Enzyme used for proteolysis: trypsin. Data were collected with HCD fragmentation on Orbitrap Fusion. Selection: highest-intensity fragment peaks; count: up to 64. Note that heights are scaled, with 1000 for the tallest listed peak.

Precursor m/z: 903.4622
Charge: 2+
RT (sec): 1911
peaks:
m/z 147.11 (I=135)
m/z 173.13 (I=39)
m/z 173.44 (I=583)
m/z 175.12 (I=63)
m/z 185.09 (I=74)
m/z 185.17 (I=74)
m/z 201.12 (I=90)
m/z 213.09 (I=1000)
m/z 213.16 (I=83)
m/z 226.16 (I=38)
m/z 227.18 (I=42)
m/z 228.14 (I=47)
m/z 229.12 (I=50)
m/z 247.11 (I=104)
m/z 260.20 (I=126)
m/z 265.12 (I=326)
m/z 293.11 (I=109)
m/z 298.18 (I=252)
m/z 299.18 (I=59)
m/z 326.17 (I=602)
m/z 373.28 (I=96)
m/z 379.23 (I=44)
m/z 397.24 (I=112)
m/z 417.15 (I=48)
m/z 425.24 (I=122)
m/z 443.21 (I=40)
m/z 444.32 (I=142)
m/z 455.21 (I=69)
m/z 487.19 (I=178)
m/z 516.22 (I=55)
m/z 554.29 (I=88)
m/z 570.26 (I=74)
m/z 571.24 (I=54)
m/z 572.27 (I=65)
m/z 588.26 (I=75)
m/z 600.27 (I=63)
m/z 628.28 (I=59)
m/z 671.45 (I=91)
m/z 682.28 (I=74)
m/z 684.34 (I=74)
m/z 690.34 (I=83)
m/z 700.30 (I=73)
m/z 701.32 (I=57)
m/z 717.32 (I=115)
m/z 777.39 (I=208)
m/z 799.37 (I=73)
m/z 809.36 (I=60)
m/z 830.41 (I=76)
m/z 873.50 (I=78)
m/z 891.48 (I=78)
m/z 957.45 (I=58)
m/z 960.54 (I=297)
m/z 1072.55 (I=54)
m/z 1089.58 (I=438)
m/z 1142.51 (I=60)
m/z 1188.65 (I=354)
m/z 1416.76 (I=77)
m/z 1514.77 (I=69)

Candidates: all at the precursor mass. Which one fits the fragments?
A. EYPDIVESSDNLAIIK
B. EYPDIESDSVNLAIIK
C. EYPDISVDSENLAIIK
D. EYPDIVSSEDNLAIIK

A, peptide EYPDIVESSDNLAIIK.

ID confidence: secure
Assignments: y1 = 147.11, y2 = 260.20, a2 = 265.12, b2 = 293.11, internal-PDI = 326.17, y3 = 373.28, internal-PDIV = 425.24, y4 = 444.32, b4-H2O = 487.19, internal-PDIVE = 554.29, b5-H2O = 600.27, y6 = 671.45, y8 = 873.50, y9 = 960.54, y10-NH3 = 1072.55, y10 = 1089.58, y11 = 1188.65, y13 = 1416.76